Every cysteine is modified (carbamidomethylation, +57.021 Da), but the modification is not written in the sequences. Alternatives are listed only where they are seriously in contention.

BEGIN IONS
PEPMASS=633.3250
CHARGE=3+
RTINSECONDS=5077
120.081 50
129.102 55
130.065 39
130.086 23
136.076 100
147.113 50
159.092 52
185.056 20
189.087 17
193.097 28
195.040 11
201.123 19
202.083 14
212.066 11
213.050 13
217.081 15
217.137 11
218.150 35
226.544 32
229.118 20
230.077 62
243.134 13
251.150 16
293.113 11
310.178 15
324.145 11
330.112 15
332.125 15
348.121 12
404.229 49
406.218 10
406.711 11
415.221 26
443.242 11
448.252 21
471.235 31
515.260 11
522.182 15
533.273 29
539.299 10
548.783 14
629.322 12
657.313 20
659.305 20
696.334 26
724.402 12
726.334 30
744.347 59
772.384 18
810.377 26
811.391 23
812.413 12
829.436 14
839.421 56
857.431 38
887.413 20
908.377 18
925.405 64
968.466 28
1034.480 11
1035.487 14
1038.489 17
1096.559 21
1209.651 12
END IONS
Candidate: DTMLEVIKEDYITTAR
How sure: confident
Elemental formula: C82H136N20O29S
Error: +1.5 ppm
Backbone bonds with an ion: 8 of 15
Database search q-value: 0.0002
Observed mass: 1896.953 Da
Order not shown by the fragments: D1-T2, L4-V6, Y11-I12, T13-R16
Ion assignments: 136.076: immonium Y | 189.087: a2 | 217.081: b2 | 330.112: b3-H2O | 348.121: b3 | 448.252: y4 | 548.783: y9^2 | 724.402: y6 | 839.421: y7 | 968.466: y8 | 1096.559: y9 | 1209.651: y10
Likely interfering peptide: GYLHWSIIDNYEWAK (3+), giving 147.113: y1 | 218.150: y2 | 404.229: y3 | 471.235: b4 | 533.273: y4 | 657.313: b5 | 696.334: y5 | 744.347: b6 | 810.377: y6 | 857.431: b7 | 925.405: y7 | 1038.489: y8

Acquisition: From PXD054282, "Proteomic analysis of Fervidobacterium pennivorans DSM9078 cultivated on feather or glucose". The sample was obtained from Fervidobacterium pennivorans DSM 9078. Recorded for this sample: strain: DSM 9078; genome: CP003260. Proteins were proteolysed with trypsin. The peptides were measured on Orbitrap Exploris 480.